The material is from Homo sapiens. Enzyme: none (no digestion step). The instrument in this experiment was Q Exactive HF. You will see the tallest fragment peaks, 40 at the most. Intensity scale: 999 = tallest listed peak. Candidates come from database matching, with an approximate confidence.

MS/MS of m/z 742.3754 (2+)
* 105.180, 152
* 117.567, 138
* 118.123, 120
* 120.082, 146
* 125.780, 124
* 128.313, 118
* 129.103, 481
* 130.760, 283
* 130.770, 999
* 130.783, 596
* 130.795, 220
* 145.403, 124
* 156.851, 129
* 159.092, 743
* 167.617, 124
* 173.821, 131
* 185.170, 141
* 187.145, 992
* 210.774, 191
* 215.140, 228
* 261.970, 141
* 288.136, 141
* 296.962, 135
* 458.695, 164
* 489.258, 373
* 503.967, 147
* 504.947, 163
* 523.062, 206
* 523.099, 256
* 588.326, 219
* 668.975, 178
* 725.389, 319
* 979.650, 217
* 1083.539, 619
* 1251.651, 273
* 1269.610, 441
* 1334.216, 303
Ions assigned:
  489.258 y3+
  588.326 y4+
  725.389 y5+
  1083.539 y8+
  1269.610 y9+
  215.140 b2+
  187.145 a2+
  159.092 immonium W
Peptide matches:
1. TLWTQEHVRQW (99%)
Mass error: -0.4 ppm; Intensity explained: 38%; Backbone bonds with an ion: 5 of 10; Protein's organism: Homo sapiens; Observed mass: 1482.736 Da; Residues whose order the peaks leave open: T1-L2, T4-E6, R9-W11